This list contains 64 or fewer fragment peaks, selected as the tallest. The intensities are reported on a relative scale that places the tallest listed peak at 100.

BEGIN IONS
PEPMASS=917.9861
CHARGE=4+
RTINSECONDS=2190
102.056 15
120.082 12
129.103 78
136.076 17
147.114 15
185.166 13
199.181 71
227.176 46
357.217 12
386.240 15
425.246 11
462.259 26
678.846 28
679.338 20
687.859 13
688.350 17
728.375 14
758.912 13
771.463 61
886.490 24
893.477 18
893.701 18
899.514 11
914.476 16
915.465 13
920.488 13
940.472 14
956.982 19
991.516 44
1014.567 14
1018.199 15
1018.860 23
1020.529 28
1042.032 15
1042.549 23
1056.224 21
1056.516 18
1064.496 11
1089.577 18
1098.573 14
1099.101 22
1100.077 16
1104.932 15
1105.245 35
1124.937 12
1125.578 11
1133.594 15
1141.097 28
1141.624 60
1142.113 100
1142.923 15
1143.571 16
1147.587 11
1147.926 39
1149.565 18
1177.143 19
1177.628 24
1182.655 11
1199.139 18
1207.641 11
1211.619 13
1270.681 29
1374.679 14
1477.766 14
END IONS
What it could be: {"ILAGVDKDFQGETVLTPGHTIGYLEQDPLVDVTK": "90%"}
Calculated mass: 3667.8985 Da | Error: +4.6 ppm | Explained intensity: 42% | Bonds covered: 12 of 33 | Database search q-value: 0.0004 | Protein match: Energy-dependent translational throttle protein EttA (ettA, A0A4P6I299) | Order not shown by the fragments: A3-T13, P17-G18, H19-G22, Y23-L24, E25-Q26, P28-V30, D31-T33
Labelled peaks:
* 147.114 = y1
* 462.259 = y4
* 771.463 = y7
* 386.240 = y7++
* 886.490 = y8
* 1143.571 = y10
* 914.476 = y16++
* 991.516 = y18++
* 1042.032 = y19++
* 1098.573 = y20++
* 227.176 = b2
* 1374.679 = b13
* 687.859 = b13++
* 1125.578 = b22++
* 129.103 = y1-H2O
* 1089.577 = y20-H2O++
* 1477.766 = y27-H2O++
* 678.846 = b13-H2O++
* 679.338 = b13-NH3++
* 728.375 = b14-H2O++
* 199.181 = a2
* 102.056 = imm. E
* 120.082 = imm. F
* 136.076 = imm. Y

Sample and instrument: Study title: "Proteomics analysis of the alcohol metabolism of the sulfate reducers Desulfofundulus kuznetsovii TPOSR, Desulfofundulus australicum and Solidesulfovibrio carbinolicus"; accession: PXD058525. Digestion: trypsin. The spectra come from Orbitrap Exploris 480, and fragmentation was by HCD.